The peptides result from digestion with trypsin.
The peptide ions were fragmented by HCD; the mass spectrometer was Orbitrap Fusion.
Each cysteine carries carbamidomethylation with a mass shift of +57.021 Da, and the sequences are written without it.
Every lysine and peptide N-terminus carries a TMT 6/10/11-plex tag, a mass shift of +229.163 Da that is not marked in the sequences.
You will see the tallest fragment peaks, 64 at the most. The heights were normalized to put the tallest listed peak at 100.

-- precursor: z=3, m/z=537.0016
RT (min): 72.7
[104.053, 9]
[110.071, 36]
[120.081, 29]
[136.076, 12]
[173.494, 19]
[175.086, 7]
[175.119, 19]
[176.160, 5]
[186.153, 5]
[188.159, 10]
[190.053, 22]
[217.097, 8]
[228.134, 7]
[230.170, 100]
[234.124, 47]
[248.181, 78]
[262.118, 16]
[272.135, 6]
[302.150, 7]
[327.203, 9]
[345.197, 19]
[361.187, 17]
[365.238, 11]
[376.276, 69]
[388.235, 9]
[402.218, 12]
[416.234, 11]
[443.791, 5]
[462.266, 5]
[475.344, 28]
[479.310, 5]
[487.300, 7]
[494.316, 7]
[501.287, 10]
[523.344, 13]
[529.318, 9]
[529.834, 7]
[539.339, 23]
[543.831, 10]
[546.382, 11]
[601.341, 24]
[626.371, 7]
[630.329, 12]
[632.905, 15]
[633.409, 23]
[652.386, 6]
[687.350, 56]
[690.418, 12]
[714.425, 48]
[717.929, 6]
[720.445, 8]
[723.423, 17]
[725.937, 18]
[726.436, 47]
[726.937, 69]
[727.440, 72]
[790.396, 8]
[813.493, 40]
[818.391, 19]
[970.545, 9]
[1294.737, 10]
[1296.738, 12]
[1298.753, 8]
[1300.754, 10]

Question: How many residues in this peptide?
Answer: Its length is 8 residues.

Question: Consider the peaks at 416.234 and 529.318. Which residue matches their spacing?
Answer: Gap 113.084: leucine or isoleucine (L/I), residue mass 113.084.

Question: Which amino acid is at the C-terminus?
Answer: Lysine, written K.

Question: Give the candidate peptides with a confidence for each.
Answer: DALKAEFK (99%)

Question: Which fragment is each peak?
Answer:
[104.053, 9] ?
[110.071, 36] ?
[120.081, 29] immonium F
[136.076, 12] ?
[173.494, 19] ?
[175.086, 7] ?
[175.119, 19] ?
[176.160, 5] ?
[186.153, 5] ?
[188.159, 10] ?
[190.053, 22] ?
[217.097, 8] ?
[228.134, 7] ?
[230.170, 100] whole tag
[234.124, 47] ?
[248.181, 78] ?
[262.118, 16] ?
[272.135, 6] ?
[302.150, 7] ?
[327.203, 9] ?
[345.197, 19] b1
[361.187, 17] ?
[365.238, 11] ?
[376.276, 69] y1
[388.235, 9] a2
[402.218, 12] ?
[416.234, 11] b2
[443.791, 5] b4(2+)
[462.266, 5] ?
[475.344, 28] ?
[479.310, 5] b5(2+)
[487.300, 7] ?
[494.316, 7] ?
[501.287, 10] ?
[523.344, 13] y2
[529.318, 9] b3
[529.834, 7] ?
[539.339, 23] ?
[543.831, 10] b6(2+)
[546.382, 11] ?
[601.341, 24] ?
[626.371, 7] ?
[630.329, 12] ?
[632.905, 15] y7(2+)
[633.409, 23] y7(2+)+i
[652.386, 6] y3
[687.350, 56] ?
[690.418, 12] ?
[714.425, 48] ?
[717.929, 6] ?
[720.445, 8] ?
[723.423, 17] y4
[725.937, 18] ?
[726.436, 47] ?
[726.937, 69] ?
[727.440, 72] ?
[790.396, 8] ?
[813.493, 40] ?
[818.391, 19] ?
[970.545, 9] ?
[1294.737, 10] ?
[1296.738, 12] ?
[1298.753, 8] ?
[1300.754, 10] ?

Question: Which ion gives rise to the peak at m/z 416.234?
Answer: That peak, m/z 416.234, is b2: the first 2 residues (DA), charge 1+.

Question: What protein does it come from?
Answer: ATP synthase F1 subunit epsilon (A0A8D0X6E8), residues 116 to 123; it is shared, with other genes numbering 5.

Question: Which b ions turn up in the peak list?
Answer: b1, b2, b3, b4, b5 and b6.